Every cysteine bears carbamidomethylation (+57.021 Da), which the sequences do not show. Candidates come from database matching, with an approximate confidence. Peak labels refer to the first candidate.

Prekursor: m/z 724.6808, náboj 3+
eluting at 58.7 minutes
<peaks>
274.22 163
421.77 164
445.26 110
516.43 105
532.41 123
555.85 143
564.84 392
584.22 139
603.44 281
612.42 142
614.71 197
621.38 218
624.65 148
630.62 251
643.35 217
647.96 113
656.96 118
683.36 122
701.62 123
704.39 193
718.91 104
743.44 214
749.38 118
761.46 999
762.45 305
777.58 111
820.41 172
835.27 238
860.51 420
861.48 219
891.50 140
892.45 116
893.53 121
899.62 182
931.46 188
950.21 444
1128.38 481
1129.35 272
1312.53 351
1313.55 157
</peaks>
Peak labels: 274.22 b3 | 445.26 y4 | 516.43 y5 | 555.85 b11-H2O^2 | 564.84 b11^2 | 603.44 y6 | 612.42 b12-H2O^2 | 621.38 b12^2 | 647.96 b13-H2O^2 | 656.96 b13^2 | 683.36 y14^2 | 704.39 y7 | 718.91 p-H2O^3 | 743.44 y8-H2O | 761.46 y8 | 762.45 y8 iso1 | 777.58 y16^2 | 835.27 y17^2 | 860.51 y9 | 861.48 y9 iso1 | 899.62 y18^2 | 931.46 y10 | 950.21 y19^2 | 1128.38 b11 | 1129.35 b11 iso1 | 1312.53 b13 | 1313.55 b13 iso1
Best candidate: SGETEDSTIADLAVGTSAGQIK with a sodium ion in place of a proton (+21.982 Da); the site is not settled
Estimated confidence: very likely
Other candidates: none close

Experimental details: Digestion of the proteins employed trypsin. Fragment spectra were generated by HCD and measured on Orbitrap Fusion. Fragments were measured at unit resolution, so match them within 0.5 m/z.